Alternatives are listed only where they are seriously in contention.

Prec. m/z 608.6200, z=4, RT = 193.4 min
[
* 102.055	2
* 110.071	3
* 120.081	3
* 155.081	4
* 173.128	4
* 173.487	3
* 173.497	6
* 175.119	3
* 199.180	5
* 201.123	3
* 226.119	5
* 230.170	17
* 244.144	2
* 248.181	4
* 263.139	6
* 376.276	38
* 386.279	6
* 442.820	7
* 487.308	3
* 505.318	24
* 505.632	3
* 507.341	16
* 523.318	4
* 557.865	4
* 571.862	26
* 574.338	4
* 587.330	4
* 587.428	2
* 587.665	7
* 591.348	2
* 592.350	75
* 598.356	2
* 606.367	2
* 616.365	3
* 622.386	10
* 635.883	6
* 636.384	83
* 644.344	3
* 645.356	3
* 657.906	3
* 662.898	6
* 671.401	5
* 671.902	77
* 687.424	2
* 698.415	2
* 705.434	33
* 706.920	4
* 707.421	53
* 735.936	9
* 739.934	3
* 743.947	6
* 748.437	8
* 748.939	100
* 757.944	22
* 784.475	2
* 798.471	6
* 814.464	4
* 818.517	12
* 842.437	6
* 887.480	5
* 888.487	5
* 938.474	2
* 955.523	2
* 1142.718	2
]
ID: [+229.1629]-K[+229.1629]LALEEEAATVLISEK[+229.1629]
Chance of being right: 99%
Modified residues: a TMT 6/10/11-plex tag on the N-terminus, a TMT 6/10/11-plex tag on K1 and a TMT 6/10/11-plex tag on K16
Elemental formula: C101[13C]12H194N21[15N]3O33
Precursor error: -1.8 ppm
Share of listed intensity explained: 79%
Order not shown by the fragments: L2-A3
Peak labels: E immonium = 102.055, int TV-CO = 173.128, int TV = 201.123, tag ion = 230.170, y1 = 376.276, b3^2+ = 386.279, b4^2+ = 442.820, y2-H2O = 487.308, y2 = 505.318, b5^2+ = 507.341, b6^2+ = 571.862, y3-H2O = 574.338, b1 = 587.428, y3 = 592.350, b7^2+ = 636.384, b8-H2O^2+ = 662.898, b8^2+ = 671.902, y4-H2O = 687.424, b9-H2O^2+ = 698.415, y4 = 705.434, b9^2+ = 707.421, b10-H2O^2+ = 748.939, b10^2+ = 757.944, b11-H2O^2+ = 798.471, y5 = 818.517, b6 = 1142.718

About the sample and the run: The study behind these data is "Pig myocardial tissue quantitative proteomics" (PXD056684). The material is from Sus scrofa domesticus. Digest: trypsin. Mass spectrometer Orbitrap Fusion, fragmentation HCD.